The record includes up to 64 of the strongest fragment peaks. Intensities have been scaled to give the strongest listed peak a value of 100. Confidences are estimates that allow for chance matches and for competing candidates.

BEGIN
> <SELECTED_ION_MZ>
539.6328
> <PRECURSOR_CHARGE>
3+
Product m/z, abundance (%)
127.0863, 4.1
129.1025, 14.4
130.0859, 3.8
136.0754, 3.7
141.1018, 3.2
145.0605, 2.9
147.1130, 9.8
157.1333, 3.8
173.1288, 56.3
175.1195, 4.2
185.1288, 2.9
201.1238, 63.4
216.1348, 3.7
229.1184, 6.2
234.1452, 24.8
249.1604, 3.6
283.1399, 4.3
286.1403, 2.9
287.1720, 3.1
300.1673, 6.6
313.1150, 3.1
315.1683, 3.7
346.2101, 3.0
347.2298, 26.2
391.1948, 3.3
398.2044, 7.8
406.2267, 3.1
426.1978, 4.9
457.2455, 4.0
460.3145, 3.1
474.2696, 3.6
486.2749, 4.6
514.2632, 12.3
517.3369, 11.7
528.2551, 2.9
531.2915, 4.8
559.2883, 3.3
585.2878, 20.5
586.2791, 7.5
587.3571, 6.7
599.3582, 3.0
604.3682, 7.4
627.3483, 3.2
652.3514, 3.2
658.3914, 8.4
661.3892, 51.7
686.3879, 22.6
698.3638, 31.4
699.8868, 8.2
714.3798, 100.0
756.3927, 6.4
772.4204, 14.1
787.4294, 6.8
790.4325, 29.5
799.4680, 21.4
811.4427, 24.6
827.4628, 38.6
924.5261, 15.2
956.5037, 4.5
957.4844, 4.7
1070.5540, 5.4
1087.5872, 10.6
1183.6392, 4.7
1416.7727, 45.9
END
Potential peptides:
* SLLRDEIEGSGILSK - 99%
PTMs: none | Elemental formula: C69H121N19O25 | Mass error: -0.9 ppm | Explained intensity: 69% | Residues whose order the peaks leave open: S1-L2, R4-E6
Explained peaks:
mz,ion
129.1025,y1-H2O
130.0859,y1-NH3
145.0605,GS internal
147.1130,y1
173.1288,a2
201.1238,b2
216.1348,y2-H2O
234.1452,y2
315.1683,GSGI internal
347.2298,y3
460.3145,y4
514.2632,LRDE internal
517.3369,y5
604.3682,y6
652.3514,y12++
661.3892,y7
686.3879,a6
699.8868,y13-H2O++
714.3798,b6
772.4204,y8-H2O
790.4325,y8
799.4680,a7
827.4628,b7
956.5037,b8
1416.7727,y13

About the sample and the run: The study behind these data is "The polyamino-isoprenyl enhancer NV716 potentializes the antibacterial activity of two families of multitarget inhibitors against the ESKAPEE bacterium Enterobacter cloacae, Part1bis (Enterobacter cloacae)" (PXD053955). The sample comes from Enterobacter cloacae. Experimental condition: strain: ATCC 23355; material: cell lysate; extract: streptavidin enrichment of click-labelled proteins. Proteolytic enzyme: trypsin. MS/MS acquired on Q Exactive Plus. Note that fragments of known charge are reported as if singly charged.